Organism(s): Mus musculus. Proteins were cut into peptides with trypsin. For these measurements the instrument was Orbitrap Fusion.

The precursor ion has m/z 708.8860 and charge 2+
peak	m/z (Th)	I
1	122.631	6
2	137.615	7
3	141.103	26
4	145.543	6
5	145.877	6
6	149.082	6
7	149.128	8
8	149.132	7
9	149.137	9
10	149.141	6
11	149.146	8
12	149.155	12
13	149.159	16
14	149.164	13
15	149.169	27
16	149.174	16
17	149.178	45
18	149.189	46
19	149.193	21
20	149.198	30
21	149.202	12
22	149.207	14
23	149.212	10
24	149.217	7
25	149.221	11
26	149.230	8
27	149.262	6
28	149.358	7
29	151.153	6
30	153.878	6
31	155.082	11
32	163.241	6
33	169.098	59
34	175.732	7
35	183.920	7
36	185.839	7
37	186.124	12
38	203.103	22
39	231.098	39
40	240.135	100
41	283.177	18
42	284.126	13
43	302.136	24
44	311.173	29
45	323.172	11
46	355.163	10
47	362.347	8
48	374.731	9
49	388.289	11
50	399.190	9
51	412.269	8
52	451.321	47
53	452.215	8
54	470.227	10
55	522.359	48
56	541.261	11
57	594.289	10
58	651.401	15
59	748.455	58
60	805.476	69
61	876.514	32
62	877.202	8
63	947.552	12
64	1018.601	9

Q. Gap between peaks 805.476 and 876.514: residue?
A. Spacing 71.038 -> alanine (A), residue mass 71.037.

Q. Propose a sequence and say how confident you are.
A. TEAPAAAGPEAK[+304.2071]
Match confidence: firm

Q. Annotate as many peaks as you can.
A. 203.10 a_2, 231.10 b_2, 240.14 int APA, 284.13 b_3-H2O, 302.14 b_3, 311.17 int APAA, 355.16 int AGPE, 399.19 b_4, 451.32 y_1, 452.22 b_5-H2O, 470.23 b_5, 522.36 y_2, 541.26 b_6, 594.29 b_7-H2O, 651.40 y_3, 748.46 y_4, 805.48 y_5, 876.51 y_6, 947.55 y_7

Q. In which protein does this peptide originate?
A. Brain acid soluble protein 1 (Basp1, Q91XV3), residues 148 to 159.

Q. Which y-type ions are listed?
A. y1, y2, y3, y4, y5, y6 and y7.